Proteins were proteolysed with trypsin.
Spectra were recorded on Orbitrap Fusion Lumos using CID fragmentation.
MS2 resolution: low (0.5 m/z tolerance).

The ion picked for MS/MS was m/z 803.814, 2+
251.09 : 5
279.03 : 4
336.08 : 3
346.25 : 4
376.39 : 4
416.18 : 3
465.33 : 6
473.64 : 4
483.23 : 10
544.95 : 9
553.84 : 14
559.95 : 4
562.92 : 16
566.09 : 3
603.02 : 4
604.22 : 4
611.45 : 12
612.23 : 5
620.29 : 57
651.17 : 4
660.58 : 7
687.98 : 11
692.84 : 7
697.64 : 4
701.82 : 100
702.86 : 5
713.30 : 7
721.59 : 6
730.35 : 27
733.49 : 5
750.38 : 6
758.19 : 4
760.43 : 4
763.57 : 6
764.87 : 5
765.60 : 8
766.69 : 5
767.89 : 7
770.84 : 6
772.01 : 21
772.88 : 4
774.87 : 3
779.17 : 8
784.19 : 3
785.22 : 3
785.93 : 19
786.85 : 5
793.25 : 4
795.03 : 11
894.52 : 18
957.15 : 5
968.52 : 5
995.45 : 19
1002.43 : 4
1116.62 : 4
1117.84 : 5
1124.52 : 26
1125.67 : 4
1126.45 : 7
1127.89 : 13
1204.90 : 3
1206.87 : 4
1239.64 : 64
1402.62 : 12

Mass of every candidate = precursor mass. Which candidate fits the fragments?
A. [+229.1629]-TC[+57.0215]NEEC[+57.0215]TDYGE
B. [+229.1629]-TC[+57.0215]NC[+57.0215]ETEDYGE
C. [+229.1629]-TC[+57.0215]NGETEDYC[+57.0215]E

It's B: [+229.1629]-TC[+57.0215]NC[+57.0215]ETEDYGE. Match counts for b and y ions: 6 for A, 11 for B and 2 for C.

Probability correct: 0.99
Matched peaks: y4 at 483.23 | y6 at 713.30 | p-H2O 2+ at 795.03 | b5 at 894.52 | b6 at 995.45 | y8 at 1002.43 | b7 at 1124.52 | b7 M+1 at 1125.67 | b8 at 1239.64 | b9 at 1402.62